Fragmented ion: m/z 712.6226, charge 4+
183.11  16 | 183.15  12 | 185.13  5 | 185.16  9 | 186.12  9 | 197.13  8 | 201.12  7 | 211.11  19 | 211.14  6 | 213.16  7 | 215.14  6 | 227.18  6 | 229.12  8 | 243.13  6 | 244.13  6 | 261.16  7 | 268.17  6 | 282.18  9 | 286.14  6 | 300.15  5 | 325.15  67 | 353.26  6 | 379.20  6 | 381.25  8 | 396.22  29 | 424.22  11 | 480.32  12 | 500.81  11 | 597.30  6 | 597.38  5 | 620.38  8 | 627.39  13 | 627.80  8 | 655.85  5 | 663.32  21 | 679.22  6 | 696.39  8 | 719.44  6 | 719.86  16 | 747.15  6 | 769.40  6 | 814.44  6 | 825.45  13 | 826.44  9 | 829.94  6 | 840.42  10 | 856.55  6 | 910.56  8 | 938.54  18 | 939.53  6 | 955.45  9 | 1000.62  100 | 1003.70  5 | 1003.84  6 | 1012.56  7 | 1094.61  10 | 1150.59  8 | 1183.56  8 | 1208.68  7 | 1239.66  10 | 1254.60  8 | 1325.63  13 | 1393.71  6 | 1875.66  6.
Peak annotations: y5 (597.30) | y7 (840.42) | y8 (955.45) | y10 (1183.56) | y11 (1254.60) | y11^2 (627.80) | y12 (1325.63) | y12^2 (663.32) | y13^2 (719.86) | y14^2 (769.40) | b2 (229.12) | b5 (597.38) | b8 (938.54) | b10 (1239.66) | b11^2 (655.85) | b2-H2O (211.11) | a2 (201.12) | a8 (910.56) | int DAV (286.14) | int ADL (300.15)
Matches:
  LDVLRPMIWDAVLAADLDKDTGYTR 0.99
Mods: none
Calculated mass: 2846.4637 Da
Precursor mass error: -0.8 ppm
Share of listed intensity explained: 28%
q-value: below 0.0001
Protein match: CobN protein, putative (CT0418, Q8KFA9)
Location: 646-670
Measured neutral mass: 2846.461 Da

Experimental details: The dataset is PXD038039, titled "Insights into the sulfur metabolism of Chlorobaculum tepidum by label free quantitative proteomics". Sample from Chlorobaculum tepidum TLS. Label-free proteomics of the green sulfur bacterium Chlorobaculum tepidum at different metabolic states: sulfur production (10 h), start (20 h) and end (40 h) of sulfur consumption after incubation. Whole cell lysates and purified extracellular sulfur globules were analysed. Experimental condition: material: whole cell lysate; time: 40 hours post incubation. The protease here was trypsin. The data were collected using HCD fragmentation.